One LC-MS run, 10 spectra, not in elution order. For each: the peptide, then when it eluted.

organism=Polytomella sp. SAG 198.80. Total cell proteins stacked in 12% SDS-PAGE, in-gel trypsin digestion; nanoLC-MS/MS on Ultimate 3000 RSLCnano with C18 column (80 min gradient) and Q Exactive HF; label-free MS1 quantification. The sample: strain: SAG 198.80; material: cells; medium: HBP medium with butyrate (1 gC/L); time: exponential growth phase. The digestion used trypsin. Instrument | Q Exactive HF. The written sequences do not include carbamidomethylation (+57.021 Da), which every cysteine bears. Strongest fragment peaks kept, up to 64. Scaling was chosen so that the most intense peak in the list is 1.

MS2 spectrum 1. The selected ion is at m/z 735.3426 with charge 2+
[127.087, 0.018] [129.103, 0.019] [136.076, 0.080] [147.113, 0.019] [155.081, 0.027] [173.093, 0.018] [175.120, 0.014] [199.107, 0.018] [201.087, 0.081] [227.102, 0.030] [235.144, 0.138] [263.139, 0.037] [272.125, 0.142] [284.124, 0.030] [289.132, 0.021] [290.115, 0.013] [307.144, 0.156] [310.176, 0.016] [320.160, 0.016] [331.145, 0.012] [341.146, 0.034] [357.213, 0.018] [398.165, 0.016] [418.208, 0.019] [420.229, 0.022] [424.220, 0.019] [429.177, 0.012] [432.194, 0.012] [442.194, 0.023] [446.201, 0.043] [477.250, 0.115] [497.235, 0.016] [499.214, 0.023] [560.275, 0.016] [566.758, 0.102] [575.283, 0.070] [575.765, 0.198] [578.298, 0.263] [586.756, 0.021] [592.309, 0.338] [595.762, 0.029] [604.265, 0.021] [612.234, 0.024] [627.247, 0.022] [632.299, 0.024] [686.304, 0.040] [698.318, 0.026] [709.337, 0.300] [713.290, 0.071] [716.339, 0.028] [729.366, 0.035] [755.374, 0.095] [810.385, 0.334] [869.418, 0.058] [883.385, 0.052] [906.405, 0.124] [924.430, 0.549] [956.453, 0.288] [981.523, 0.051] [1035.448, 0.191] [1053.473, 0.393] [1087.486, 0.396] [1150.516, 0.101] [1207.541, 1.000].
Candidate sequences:
- VYGPENTMTGICK (0.99)
Marked peaks:
[127.087, 0.018](GP-CO internal) [129.103, 0.019](y1-H2O) [136.076, 0.080](immonium Y) [147.113, 0.019](y1) [155.081, 0.027](GP internal) [173.093, 0.018](?) [175.120, 0.014](?) [199.107, 0.018](PE-CO internal) [201.087, 0.081](?) [227.102, 0.030](PE internal) [235.144, 0.138](a2) [263.139, 0.037](b2) [272.125, 0.142](?) [284.124, 0.030](GPE internal) [289.132, 0.021](y2-H2O) [290.115, 0.013](y2-NH3) [307.144, 0.156](y2) [310.176, 0.016](?) [320.160, 0.016](b3) [331.145, 0.012](GIC internal) [341.146, 0.034](PEN internal) [357.213, 0.018](?) [398.165, 0.016](GPEN internal) [418.208, 0.019](?) [420.229, 0.022](y3) [424.220, 0.019](?) [429.177, 0.012](?) [432.194, 0.012](TGIC internal) [442.194, 0.023](PENT internal) [446.201, 0.043](?) [477.250, 0.115](y4) [497.235, 0.016](?) [499.214, 0.023](?) [560.275, 0.016](?) [566.758, 0.102](y10-H2O++) [575.283, 0.070](?) [575.765, 0.198](y10++) [578.298, 0.263](y5) [586.756, 0.021](?) [592.309, 0.338](?) [595.762, 0.029](y11-NH3++) [604.265, 0.021](?) [612.234, 0.024](?) [627.247, 0.022](?) [632.299, 0.024](?) [686.304, 0.040](?) [698.318, 0.026](?) [709.337, 0.300](y6) [713.290, 0.071](?) [716.339, 0.028](?) [729.366, 0.035](?) [755.374, 0.095](?) [810.385, 0.334](y7) [869.418, 0.058](?) [883.385, 0.052](?) [906.405, 0.124](?) [924.430, 0.549](y8) [956.453, 0.288](?) [981.523, 0.051](?) [1035.448, 0.191](y9-H2O) [1053.473, 0.393](y9) [1087.486, 0.396](?) [1150.516, 0.101](y10) [1207.541, 1.000](y11).
tR = 19.0 min

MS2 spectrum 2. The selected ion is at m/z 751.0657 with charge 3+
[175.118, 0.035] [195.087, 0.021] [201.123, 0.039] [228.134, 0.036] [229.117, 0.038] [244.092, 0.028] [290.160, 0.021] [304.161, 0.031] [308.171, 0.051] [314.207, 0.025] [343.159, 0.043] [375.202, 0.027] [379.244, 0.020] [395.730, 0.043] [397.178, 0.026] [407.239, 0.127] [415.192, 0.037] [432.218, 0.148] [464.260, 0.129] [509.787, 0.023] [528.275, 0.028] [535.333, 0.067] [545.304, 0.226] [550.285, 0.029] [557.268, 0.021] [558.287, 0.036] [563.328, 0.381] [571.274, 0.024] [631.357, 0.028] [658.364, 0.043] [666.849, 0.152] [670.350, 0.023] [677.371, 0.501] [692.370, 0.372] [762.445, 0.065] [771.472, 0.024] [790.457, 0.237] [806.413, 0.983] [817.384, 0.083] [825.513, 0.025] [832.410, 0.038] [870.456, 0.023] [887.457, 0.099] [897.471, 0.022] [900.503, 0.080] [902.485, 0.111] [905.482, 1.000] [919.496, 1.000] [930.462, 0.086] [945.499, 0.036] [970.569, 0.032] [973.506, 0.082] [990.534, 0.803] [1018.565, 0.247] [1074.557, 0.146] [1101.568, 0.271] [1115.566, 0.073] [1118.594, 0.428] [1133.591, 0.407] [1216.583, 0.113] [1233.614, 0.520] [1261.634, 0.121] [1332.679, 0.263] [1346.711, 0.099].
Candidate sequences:
- HGLVGVNLDLDQALNFIQER (0.99)
Marked peaks:
[175.118, 0.035](y1) [195.087, 0.021](b2) [201.123, 0.039](LD-CO internal) [228.134, 0.036](NL internal) [229.117, 0.038](LD internal) [244.092, 0.028](DQ internal) [290.160, 0.021](b3-H2O) [304.161, 0.031](y2) [308.171, 0.051](b3) [314.207, 0.025](?) [343.159, 0.043](NLD internal) [375.202, 0.027](LNF internal) [379.244, 0.020](a4) [395.730, 0.043](b8++) [397.178, 0.026](?) [407.239, 0.127](b4) [415.192, 0.037](y3-NH3) [432.218, 0.148](y3) [464.260, 0.129](b5) [509.787, 0.023](b10++) [528.275, 0.028](y4-NH3) [535.333, 0.067](a6) [545.304, 0.226](y4) [550.285, 0.029](?) [557.268, 0.021](?) [558.287, 0.036](?) [563.328, 0.381](b6) [571.274, 0.024](?) [631.357, 0.028](?) [658.364, 0.043](?) [666.849, 0.152](b13++) [670.350, 0.023](?) [677.371, 0.501](b7) [692.370, 0.372](y5) [762.445, 0.065](?) [771.472, 0.024](?) [790.457, 0.237](b8) [806.413, 0.983](y6) [817.384, 0.083](?) [825.513, 0.025](?) [832.410, 0.038](?) [870.456, 0.023](?) [887.457, 0.099](?) [897.471, 0.022](?) [900.503, 0.080](?) [902.485, 0.111](?) [905.482, 1.000](b9) [919.496, 1.000](y7) [930.462, 0.086](?) [945.499, 0.036](?) [970.569, 0.032](?) [973.506, 0.082](y8-NH3) [990.534, 0.803](y8) [1018.565, 0.247](b10) [1074.557, 0.146](?) [1101.568, 0.271](y9-NH3) [1115.566, 0.073](?) [1118.594, 0.428](y9) [1133.591, 0.407](b11) [1216.583, 0.113](y10-NH3) [1233.614, 0.520](y10) [1261.634, 0.121](?) [1332.679, 0.263](b13) [1346.711, 0.099](y11).
tR = 56.9 min

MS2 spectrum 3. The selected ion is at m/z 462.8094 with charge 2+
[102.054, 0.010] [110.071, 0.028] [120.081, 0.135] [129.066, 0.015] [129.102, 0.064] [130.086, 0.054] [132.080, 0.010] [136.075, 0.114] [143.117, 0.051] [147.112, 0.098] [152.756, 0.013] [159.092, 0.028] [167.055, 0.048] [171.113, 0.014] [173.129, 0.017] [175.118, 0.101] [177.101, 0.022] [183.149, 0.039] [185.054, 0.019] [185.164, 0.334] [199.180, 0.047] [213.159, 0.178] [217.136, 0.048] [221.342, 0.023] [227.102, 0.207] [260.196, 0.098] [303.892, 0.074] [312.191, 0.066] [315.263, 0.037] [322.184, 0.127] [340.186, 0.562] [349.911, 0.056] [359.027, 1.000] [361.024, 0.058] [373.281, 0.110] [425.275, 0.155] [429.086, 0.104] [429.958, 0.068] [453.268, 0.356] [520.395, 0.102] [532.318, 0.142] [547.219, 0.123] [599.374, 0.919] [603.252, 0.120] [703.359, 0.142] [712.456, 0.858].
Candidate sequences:
- LVLPEILK (0.99)
Marked peaks:
[102.054, 0.010](immonium E) [110.071, 0.028](?) [120.081, 0.135](?) [129.066, 0.015](?) [129.102, 0.064](y1-H2O) [130.086, 0.054](y1-NH3) [132.080, 0.010](?) [136.075, 0.114](?) [143.117, 0.051](?) [147.112, 0.098](y1) [152.756, 0.013](?) [159.092, 0.028](?) [167.055, 0.048](?) [171.113, 0.014](?) [173.129, 0.017](?) [175.118, 0.101](?) [177.101, 0.022](?) [183.149, 0.039](?) [185.054, 0.019](?) [185.164, 0.334](a2) [199.180, 0.047](?) [213.159, 0.178](b2) [217.136, 0.048](?) [221.342, 0.023](?) [227.102, 0.207](?) [260.196, 0.098](y2) [303.892, 0.074](?) [312.191, 0.066](?) [315.263, 0.037](?) [322.184, 0.127](?) [340.186, 0.562](LPE internal) [349.911, 0.056](?) [359.027, 1.000](?) [361.024, 0.058](?) [373.281, 0.110](y3) [425.275, 0.155](?) [429.086, 0.104](?) [429.958, 0.068](?) [453.268, 0.356](LPEI internal) [520.395, 0.102](?) [532.318, 0.142](?) [547.219, 0.123](?) [599.374, 0.919](y5) [603.252, 0.120](?) [703.359, 0.142](?) [712.456, 0.858](y6).
tR = 41.8 min

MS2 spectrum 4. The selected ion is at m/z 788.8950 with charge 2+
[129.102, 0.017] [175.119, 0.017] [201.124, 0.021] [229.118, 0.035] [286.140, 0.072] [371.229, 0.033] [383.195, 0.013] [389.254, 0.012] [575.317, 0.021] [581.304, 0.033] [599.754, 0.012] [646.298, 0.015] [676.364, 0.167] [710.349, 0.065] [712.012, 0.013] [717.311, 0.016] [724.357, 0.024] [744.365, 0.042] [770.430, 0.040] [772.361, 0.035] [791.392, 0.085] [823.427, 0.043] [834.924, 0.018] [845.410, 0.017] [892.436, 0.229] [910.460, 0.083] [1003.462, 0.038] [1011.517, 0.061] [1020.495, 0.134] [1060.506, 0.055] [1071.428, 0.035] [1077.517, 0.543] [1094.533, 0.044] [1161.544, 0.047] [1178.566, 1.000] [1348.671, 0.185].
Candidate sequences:
- VEGITGQTDTGETLR (0.99)
Marked peaks:
[129.102, 0.017](?) [175.119, 0.017](y1) [201.124, 0.021](a2) [229.118, 0.035](b2) [286.140, 0.072](b3) [371.229, 0.033](?) [383.195, 0.013](?) [389.254, 0.012](y3) [575.317, 0.021](y5) [581.304, 0.033](?) [599.754, 0.012](?) [646.298, 0.015](?) [676.364, 0.167](y6) [710.349, 0.065](?) [712.012, 0.013](?) [717.311, 0.016](?) [724.357, 0.024](?) [744.365, 0.042](?) [770.430, 0.040](?) [772.361, 0.035](?) [791.392, 0.085](y7) [823.427, 0.043](?) [834.924, 0.018](?) [845.410, 0.017](?) [892.436, 0.229](y8) [910.460, 0.083](?) [1003.462, 0.038](y9-NH3) [1011.517, 0.061](?) [1020.495, 0.134](y9) [1060.506, 0.055](?) [1071.428, 0.035](?) [1077.517, 0.543](y10) [1094.533, 0.044](?) [1161.544, 0.047](y11-NH3) [1178.566, 1.000](y11) [1348.671, 0.185](y13).
tR = 15.2 min

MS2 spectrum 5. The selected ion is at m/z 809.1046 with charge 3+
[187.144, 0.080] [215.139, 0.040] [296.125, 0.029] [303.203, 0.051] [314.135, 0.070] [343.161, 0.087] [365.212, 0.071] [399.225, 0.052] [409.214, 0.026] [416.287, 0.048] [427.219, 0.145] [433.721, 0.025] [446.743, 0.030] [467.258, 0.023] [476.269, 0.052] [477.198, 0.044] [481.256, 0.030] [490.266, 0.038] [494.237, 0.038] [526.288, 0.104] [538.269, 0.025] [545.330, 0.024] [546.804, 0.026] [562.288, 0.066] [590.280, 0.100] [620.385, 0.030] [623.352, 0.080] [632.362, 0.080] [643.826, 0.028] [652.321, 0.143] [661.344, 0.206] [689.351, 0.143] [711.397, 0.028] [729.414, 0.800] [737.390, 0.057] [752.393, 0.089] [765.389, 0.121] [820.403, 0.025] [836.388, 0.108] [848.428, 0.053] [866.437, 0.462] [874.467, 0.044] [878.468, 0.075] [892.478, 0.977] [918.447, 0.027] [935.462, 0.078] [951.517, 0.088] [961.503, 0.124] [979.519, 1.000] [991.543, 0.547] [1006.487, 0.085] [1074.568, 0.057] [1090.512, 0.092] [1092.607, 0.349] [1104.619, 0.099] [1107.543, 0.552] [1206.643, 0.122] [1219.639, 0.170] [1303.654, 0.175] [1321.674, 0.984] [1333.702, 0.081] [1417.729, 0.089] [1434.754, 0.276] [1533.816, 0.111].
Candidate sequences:
- TLTAVHENILNDLVYPSEIVGK (0.99)
Marked peaks:
[187.144, 0.080](a2) [215.139, 0.040](b2) [296.125, 0.029](PSE-H2O internal) [303.203, 0.051](y3) [314.135, 0.070](PSE internal) [343.161, 0.087](LND internal) [365.212, 0.071](y7++) [399.225, 0.052](EIVG internal) [409.214, 0.026](?) [416.287, 0.048](y4) [427.219, 0.145](PSEI internal) [433.721, 0.025](b8++) [446.743, 0.030](y8++) [467.258, 0.023](?) [476.269, 0.052](?) [477.198, 0.044](YPSE internal) [481.256, 0.030](b9-H2O++) [490.266, 0.038](b9++) [494.237, 0.038](HENI internal) [526.288, 0.104](PSEIV internal) [538.269, 0.025](?) [545.330, 0.024](y5) [546.804, 0.026](b10++) [562.288, 0.066](?) [590.280, 0.100](?) [620.385, 0.030](?) [623.352, 0.080](b6) [632.362, 0.080](y6) [643.826, 0.028](?) [652.321, 0.143](?) [661.344, 0.206](b12++) [689.351, 0.143](?) [711.397, 0.028](y7-H2O) [729.414, 0.800](y7) [737.390, 0.057](?) [752.393, 0.089](b7) [765.389, 0.121](?) [820.403, 0.025](?) [836.388, 0.108](?) [848.428, 0.053](b8-H2O) [866.437, 0.462](b8) [874.467, 0.044](y8-H2O) [878.468, 0.075](?) [892.478, 0.977](y8) [918.447, 0.027](?) [935.462, 0.078](?) [951.517, 0.088](?) [961.503, 0.124](b9-H2O) [979.519, 1.000](b9) [991.543, 0.547](y9) [1006.487, 0.085](?) [1074.568, 0.057](?) [1090.512, 0.092](?) [1092.607, 0.349](b10) [1104.619, 0.099](y10) [1107.543, 0.552](?) [1206.643, 0.122](b11) [1219.639, 0.170](?) [1303.654, 0.175](b12-H2O) [1321.674, 0.984](b12) [1333.702, 0.081](y12) [1417.729, 0.089](b13-NH3) [1434.754, 0.276](b13) [1533.816, 0.111](b14).
tR = 49.3 min

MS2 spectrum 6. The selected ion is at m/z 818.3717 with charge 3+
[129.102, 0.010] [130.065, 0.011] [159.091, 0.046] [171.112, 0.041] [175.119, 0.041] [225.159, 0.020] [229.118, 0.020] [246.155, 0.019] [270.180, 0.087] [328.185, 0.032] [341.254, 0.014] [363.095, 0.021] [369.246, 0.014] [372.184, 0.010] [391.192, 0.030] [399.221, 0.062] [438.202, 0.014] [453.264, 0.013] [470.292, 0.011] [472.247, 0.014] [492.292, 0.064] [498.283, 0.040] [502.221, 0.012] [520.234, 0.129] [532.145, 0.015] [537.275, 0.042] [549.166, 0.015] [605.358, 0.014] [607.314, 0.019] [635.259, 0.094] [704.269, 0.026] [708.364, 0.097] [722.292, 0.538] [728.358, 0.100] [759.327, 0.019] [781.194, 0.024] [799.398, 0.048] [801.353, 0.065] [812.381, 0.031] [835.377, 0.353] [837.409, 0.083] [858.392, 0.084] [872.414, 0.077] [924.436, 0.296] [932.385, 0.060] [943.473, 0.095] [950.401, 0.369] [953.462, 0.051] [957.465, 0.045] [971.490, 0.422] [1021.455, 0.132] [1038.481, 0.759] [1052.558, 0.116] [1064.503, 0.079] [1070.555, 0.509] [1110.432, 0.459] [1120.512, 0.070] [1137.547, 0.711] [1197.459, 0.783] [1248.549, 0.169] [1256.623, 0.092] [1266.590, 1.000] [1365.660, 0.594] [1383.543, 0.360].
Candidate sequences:
- IGTYVGHSGVVWSCDISDESER (0.99)
Marked peaks:
[129.102, 0.010](?) [130.065, 0.011](?) [159.091, 0.046](immonium W) [171.112, 0.041](b2) [175.119, 0.041](y1) [225.159, 0.020](?) [229.118, 0.020](DI internal) [246.155, 0.019](?) [270.180, 0.087](?) [328.185, 0.032](?) [341.254, 0.014](?) [363.095, 0.021](SCD internal) [369.246, 0.014](?) [372.184, 0.010](?) [391.192, 0.030](y3) [399.221, 0.062](?) [438.202, 0.014](?) [453.264, 0.013](?) [470.292, 0.011](?) [472.247, 0.014](?) [492.292, 0.064](?) [498.283, 0.040](?) [502.221, 0.012](y4-H2O) [520.234, 0.129](y4) [532.145, 0.015](?) [537.275, 0.042](?) [549.166, 0.015](?) [605.358, 0.014](?) [607.314, 0.019](?) [635.259, 0.094](y5) [704.269, 0.026](?) [708.364, 0.097](?) [722.292, 0.538](y6) [728.358, 0.100](?) [759.327, 0.019](?) [781.194, 0.024](?) [799.398, 0.048](?) [801.353, 0.065](?) [812.381, 0.031](?) [835.377, 0.353](y7) [837.409, 0.083](?) [858.392, 0.084](?) [872.414, 0.077](b9) [924.436, 0.296](?) [932.385, 0.060](y8-H2O) [943.473, 0.095](?) [950.401, 0.369](y8) [953.462, 0.051](?) [957.465, 0.045](?) [971.490, 0.422](b10) [1021.455, 0.132](?) [1038.481, 0.759](?) [1052.558, 0.116](b11-H2O) [1064.503, 0.079](?) [1070.555, 0.509](b11) [1110.432, 0.459](y9) [1120.512, 0.070](?) [1137.547, 0.711](?) [1197.459, 0.783](y10) [1248.549, 0.169](?) [1256.623, 0.092](?) [1266.590, 1.000](?) [1365.660, 0.594](?) [1383.543, 0.360](y11).
tR = 28.1 min

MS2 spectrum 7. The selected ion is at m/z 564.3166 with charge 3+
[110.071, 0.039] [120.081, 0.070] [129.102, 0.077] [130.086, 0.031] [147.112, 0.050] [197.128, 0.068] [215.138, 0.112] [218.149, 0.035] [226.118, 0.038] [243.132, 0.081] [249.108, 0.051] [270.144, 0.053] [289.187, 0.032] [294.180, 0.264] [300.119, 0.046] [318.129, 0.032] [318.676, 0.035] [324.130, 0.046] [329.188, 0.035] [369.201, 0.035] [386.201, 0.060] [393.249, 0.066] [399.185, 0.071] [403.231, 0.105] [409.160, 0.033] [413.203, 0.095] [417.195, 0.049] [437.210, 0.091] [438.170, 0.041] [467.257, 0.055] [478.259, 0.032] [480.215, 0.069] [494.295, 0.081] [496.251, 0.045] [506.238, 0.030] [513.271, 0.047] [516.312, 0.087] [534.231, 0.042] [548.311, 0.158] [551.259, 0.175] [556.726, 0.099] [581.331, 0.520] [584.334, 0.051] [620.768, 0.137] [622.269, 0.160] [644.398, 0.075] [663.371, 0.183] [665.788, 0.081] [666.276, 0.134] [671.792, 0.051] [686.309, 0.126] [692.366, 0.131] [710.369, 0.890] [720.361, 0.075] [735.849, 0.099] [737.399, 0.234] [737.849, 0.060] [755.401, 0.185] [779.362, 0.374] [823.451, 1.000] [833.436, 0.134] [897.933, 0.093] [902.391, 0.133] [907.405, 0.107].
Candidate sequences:
- EINKVNGIIESTVFK (0.99)
Marked peaks:
[110.071, 0.039](?) [120.081, 0.070](immonium F) [129.102, 0.077](y1-H2O) [130.086, 0.031](y1-NH3) [147.112, 0.050](y1) [197.128, 0.068](y3++) [215.138, 0.112](a2) [218.149, 0.035](?) [226.118, 0.038](?) [243.132, 0.081](b2) [249.108, 0.051](?) [270.144, 0.053](?) [289.187, 0.032](?) [294.180, 0.264](y2) [300.119, 0.046](EST-H2O internal) [318.129, 0.032](EST internal) [318.676, 0.035](?) [324.130, 0.046](?) [329.188, 0.035](?) [369.201, 0.035](b7-H2O++) [386.201, 0.060](?) [393.249, 0.066](y3) [399.185, 0.071](?) [403.231, 0.105](?) [409.160, 0.033](?) [413.203, 0.095](?) [417.195, 0.049](ESTV internal) [437.210, 0.091](?) [438.170, 0.041](?) [467.257, 0.055](b4-H2O) [478.259, 0.032](?) [480.215, 0.069](?) [494.295, 0.081](y4) [496.251, 0.045](?) [506.238, 0.030](?) [513.271, 0.047](?) [516.312, 0.087](?) [534.231, 0.042](?) [548.311, 0.158](?) [551.259, 0.175](?) [556.726, 0.099](?) [581.331, 0.520](y5) [584.334, 0.051](b5) [620.768, 0.137](?) [622.269, 0.160](?) [644.398, 0.075](?) [663.371, 0.183](?) [665.788, 0.081](?) [666.276, 0.134](?) [671.792, 0.051](?) [686.309, 0.126](?) [692.366, 0.131](y6-H2O) [710.369, 0.890](y6) [720.361, 0.075](?) [735.849, 0.099](?) [737.399, 0.234](b7-H2O) [737.849, 0.060](?) [755.401, 0.185](b7) [779.362, 0.374](?) [823.451, 1.000](y7) [833.436, 0.134](?) [897.933, 0.093](?) [902.391, 0.133](?) [907.405, 0.107](?).
tR = 33.6 min

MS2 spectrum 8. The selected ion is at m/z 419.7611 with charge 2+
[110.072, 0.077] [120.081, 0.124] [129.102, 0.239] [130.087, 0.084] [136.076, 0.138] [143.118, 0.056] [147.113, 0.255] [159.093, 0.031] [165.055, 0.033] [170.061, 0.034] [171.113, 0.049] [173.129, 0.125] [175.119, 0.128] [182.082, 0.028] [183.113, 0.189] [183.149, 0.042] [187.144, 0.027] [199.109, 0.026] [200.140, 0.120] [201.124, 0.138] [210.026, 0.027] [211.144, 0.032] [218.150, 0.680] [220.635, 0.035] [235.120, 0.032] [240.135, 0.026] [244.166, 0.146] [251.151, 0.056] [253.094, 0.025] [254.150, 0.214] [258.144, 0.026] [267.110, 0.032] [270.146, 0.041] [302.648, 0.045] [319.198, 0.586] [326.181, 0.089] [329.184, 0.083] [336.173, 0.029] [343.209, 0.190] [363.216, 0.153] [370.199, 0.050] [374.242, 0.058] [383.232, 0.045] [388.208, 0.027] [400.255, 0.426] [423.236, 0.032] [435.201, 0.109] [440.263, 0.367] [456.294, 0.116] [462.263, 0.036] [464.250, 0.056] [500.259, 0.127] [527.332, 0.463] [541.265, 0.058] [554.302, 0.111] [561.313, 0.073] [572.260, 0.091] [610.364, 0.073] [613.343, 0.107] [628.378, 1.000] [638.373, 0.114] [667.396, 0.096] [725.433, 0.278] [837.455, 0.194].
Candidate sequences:
- LPTAIPAR (0.99)
Marked peaks:
[110.072, 0.077](?) [120.081, 0.124](?) [129.102, 0.239](?) [130.087, 0.084](?) [136.076, 0.138](?) [143.118, 0.056](?) [147.113, 0.255](?) [159.093, 0.031](?) [165.055, 0.033](?) [170.061, 0.034](?) [171.113, 0.049](?) [173.129, 0.125](?) [175.119, 0.128](y1) [182.082, 0.028](?) [183.113, 0.189](?) [183.149, 0.042](a2) [187.144, 0.027](?) [199.109, 0.026](?) [200.140, 0.120](?) [201.124, 0.138](?) [210.026, 0.027](?) [211.144, 0.032](b2) [218.150, 0.680](?) [220.635, 0.035](?) [235.120, 0.032](?) [240.135, 0.026](?) [244.166, 0.146](?) [251.151, 0.056](?) [253.094, 0.025](?) [254.150, 0.214](?) [258.144, 0.026](?) [267.110, 0.032](?) [270.146, 0.041](PTA internal) [302.648, 0.045](?) [319.198, 0.586](?) [326.181, 0.089](y3-NH3) [329.184, 0.083](?) [336.173, 0.029](?) [343.209, 0.190](y3) [363.216, 0.153](y7++) [370.199, 0.050](?) [374.242, 0.058](?) [383.232, 0.045](b4) [388.208, 0.027](?) [400.255, 0.426](?) [423.236, 0.032](?) [435.201, 0.109](?) [440.263, 0.367](?) [456.294, 0.116](y4) [462.263, 0.036](?) [464.250, 0.056](?) [500.259, 0.127](?) [527.332, 0.463](y5) [541.265, 0.058](?) [554.302, 0.111](?) [561.313, 0.073](?) [572.260, 0.091](?) [610.364, 0.073](y6-H2O) [613.343, 0.107](?) [628.378, 1.000](y6) [638.373, 0.114](?) [667.396, 0.096](?) [725.433, 0.278](y7) [837.455, 0.194](?).
tR = 15.1 min

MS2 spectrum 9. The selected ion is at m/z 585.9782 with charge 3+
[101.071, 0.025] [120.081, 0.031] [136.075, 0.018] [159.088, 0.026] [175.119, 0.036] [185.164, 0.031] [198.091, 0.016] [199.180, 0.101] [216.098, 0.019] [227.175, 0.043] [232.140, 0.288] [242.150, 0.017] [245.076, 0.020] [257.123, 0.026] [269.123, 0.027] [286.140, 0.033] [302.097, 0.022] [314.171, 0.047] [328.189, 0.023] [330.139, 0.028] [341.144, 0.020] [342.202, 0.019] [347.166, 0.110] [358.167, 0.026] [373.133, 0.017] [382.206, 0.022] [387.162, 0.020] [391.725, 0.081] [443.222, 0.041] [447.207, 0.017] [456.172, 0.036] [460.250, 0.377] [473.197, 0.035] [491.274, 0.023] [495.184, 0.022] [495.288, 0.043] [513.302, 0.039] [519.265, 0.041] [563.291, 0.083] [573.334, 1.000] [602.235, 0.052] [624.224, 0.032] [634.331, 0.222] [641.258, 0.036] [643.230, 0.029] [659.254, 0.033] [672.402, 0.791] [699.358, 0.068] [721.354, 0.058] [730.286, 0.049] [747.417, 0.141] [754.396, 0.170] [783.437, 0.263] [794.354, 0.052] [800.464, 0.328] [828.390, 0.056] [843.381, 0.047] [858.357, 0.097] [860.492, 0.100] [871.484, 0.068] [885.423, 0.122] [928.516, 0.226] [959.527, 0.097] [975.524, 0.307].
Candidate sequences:
- LIQSAADEGAQVILDGR (0.99)
Marked peaks:
[101.071, 0.025](immonium Q) [120.081, 0.031](?) [136.075, 0.018](?) [159.088, 0.026](?) [175.119, 0.036](y1) [185.164, 0.031](?) [198.091, 0.016](?) [199.180, 0.101](a2) [216.098, 0.019](QS internal) [227.175, 0.043](b2) [232.140, 0.288](y2) [242.150, 0.017](IQ internal) [245.076, 0.020](DE internal) [257.123, 0.026](GAQ internal) [269.123, 0.027](?) [286.140, 0.033](LDG internal) [302.097, 0.022](DEG internal) [314.171, 0.047](?) [328.189, 0.023](y6-NH3++) [330.139, 0.028](y3-NH3) [341.144, 0.020](?) [342.202, 0.019](ILD internal) [347.166, 0.110](y3) [358.167, 0.026](?) [373.133, 0.017](ADEG internal) [382.206, 0.022](?) [387.162, 0.020](?) [391.725, 0.081](y7-H2O++) [443.222, 0.041](y4-NH3) [447.207, 0.017](?) [456.172, 0.036](?) [460.250, 0.377](y4) [473.197, 0.035](?) [491.274, 0.023](?) [495.184, 0.022](?) [495.288, 0.043](b5-H2O) [513.302, 0.039](b5) [519.265, 0.041](?) [563.291, 0.083](?) [573.334, 1.000](y5) [602.235, 0.052](?) [624.224, 0.032](?) [634.331, 0.222](?) [641.258, 0.036](?) [643.230, 0.029](?) [659.254, 0.033](?) [672.402, 0.791](y6) [699.358, 0.068](?) [721.354, 0.058](?) [730.286, 0.049](?) [747.417, 0.141](?) [754.396, 0.170](?) [783.437, 0.263](y7-NH3) [794.354, 0.052](?) [800.464, 0.328](y7) [828.390, 0.056](?) [843.381, 0.047](?) [858.357, 0.097](?) [860.492, 0.100](?) [871.484, 0.068](?) [885.423, 0.122](b9) [928.516, 0.226](y9) [959.527, 0.097](?) [975.524, 0.307](?).
tR = 33.9 min

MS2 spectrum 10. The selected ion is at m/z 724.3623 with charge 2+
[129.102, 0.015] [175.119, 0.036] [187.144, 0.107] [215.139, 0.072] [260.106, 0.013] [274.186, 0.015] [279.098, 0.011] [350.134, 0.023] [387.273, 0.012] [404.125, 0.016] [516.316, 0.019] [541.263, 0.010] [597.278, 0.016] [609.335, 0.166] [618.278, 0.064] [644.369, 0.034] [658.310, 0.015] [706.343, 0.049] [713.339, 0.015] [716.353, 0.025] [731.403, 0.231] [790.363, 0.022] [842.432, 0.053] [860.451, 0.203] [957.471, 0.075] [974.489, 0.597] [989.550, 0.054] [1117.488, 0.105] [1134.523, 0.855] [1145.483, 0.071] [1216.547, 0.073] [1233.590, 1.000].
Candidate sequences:
- TIVCNESQEIVR (0.99)
Marked peaks:
[129.102, 0.015](?) [175.119, 0.036](y1) [187.144, 0.107](a2) [215.139, 0.072](b2) [260.106, 0.013](VC internal) [274.186, 0.015](y2) [279.098, 0.011](?) [350.134, 0.023](?) [387.273, 0.012](y3) [404.125, 0.016](CNE internal) [516.316, 0.019](y4) [541.263, 0.010](?) [597.278, 0.016](?) [609.335, 0.166](?) [618.278, 0.064](?) [644.369, 0.034](y5) [658.310, 0.015](?) [706.343, 0.049](?) [713.339, 0.015](?) [716.353, 0.025](?) [731.403, 0.231](y6) [790.363, 0.022](?) [842.432, 0.053](y7-H2O) [860.451, 0.203](y7) [957.471, 0.075](y8-NH3) [974.489, 0.597](y8) [989.550, 0.054](?) [1117.488, 0.105](y9-NH3) [1134.523, 0.855](y9) [1145.483, 0.071](?) [1216.547, 0.073](y10-NH3) [1233.590, 1.000](y10).
tR = 15.6 min